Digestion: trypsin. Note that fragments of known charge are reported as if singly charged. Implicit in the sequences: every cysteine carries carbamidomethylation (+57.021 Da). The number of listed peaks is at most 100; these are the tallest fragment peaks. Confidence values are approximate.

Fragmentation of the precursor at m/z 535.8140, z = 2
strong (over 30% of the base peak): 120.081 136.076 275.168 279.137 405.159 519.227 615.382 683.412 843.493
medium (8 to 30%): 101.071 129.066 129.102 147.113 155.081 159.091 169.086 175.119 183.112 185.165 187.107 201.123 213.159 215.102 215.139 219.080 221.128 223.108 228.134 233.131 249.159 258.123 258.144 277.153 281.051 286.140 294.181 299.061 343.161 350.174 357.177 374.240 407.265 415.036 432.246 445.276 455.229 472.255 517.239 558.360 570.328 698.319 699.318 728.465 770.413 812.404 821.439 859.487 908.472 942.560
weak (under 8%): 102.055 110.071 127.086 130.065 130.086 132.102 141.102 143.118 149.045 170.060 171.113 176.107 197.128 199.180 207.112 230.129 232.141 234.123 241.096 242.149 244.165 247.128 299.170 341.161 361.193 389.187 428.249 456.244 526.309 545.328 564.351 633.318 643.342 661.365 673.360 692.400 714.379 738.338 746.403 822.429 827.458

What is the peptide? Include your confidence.
GAVDLGIAVQK [99%]

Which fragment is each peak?
147.113: y1+, 275.168: y2+, 374.240: y3+, 445.276: y4+, 558.360: y5+, 615.382: y6+, 728.465: y7+, 843.493: y8+, 942.560: y9+, 129.066: b2+, 228.134: b3+, 343.161: b4+, 456.244: b5+, 129.102: y1-H2O+, 130.086: y1-NH3+, 258.144: y2-NH3+, 428.249: y4-NH3+, 101.071: a2+, 242.149: int(GIA), 286.140: int(AVD), 299.170: int(AVQ)

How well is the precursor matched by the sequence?
Theoretical m/z 535.8139; mass error +0.3 ppm.